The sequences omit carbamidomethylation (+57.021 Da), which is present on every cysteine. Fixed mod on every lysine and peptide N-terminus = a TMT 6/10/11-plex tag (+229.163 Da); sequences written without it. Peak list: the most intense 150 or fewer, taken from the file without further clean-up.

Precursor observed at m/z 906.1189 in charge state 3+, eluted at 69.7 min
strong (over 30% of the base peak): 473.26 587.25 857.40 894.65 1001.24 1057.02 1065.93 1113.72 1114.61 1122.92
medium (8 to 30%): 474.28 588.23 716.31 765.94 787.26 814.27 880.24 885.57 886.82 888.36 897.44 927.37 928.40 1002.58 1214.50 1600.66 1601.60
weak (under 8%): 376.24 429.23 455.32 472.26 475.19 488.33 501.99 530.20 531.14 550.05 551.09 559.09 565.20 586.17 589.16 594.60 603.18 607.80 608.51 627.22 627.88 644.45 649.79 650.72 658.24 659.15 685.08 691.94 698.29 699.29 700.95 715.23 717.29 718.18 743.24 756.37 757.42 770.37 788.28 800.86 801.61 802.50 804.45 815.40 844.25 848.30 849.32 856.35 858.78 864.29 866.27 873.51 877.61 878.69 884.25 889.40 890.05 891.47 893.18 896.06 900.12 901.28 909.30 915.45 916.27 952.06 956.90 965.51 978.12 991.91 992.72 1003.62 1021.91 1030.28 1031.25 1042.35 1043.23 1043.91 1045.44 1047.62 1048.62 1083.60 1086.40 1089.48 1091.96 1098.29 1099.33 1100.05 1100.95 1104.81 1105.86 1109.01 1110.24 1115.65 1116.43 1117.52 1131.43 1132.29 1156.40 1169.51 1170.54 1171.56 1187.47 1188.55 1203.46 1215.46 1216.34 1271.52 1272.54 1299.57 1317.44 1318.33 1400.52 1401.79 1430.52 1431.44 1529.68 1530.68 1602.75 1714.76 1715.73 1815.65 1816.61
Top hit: AQGGDGVLDATGEEANTNAENPK, 0.99
Modifications: only the fixed ones | Molecular formula: C106[13C]8H184N30[15N]2O44 | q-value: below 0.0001 | Taxon: Mus musculus | Precursor neutral mass: 2715.335 Da | Residues the ladder does not order: A1-Q2, G3-D5, A10-T11
Annotated peaks: y1 376.24; b2 429.23; y2 473.26; y2 iso1 474.28; y3 587.25; y3 iso1 588.23; b5 658.24; y4-NH3 699.29; b6 715.23; y4 716.31; y4 iso1 717.29; y5 787.26; y5 iso1 788.28; b7 814.27; b7 iso1 815.40; y15-NH3²⁺ or y15-H2O²⁺ 886.82; b8 927.37; b8 iso1 928.40; b19²⁺ or y17²⁺ 1001.24; y7 1002.58; y7 iso1 1003.62; b9 1042.35; b9 iso1 1043.23; b20²⁺ 1065.93; b21-H2O²⁺ 1113.72; y8 1116.43; y8 iso1 1117.52; b21²⁺ 1122.92; y9-H2O 1169.51; y9 1187.47; y9 iso1 1188.55; b11 1214.50; b11 iso1 1215.46; b12 1271.52; b12 iso1 1272.54; y10-NH3 1299.57; b13 1400.52; b14 1529.68; b14 iso1 1530.68; b15 1600.66; b15 iso1 1601.60; b16 1714.76; b16 iso1 1715.73; b17 1815.65; b17 iso1 1816.61

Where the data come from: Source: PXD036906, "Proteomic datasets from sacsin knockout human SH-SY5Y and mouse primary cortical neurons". The sample was taken from Mus musculus. The protein sample was treated with trypsin for digestion. The peptide ions were fragmented by CID. Fragments were measured at unit resolution, so match them within 0.5 m/z.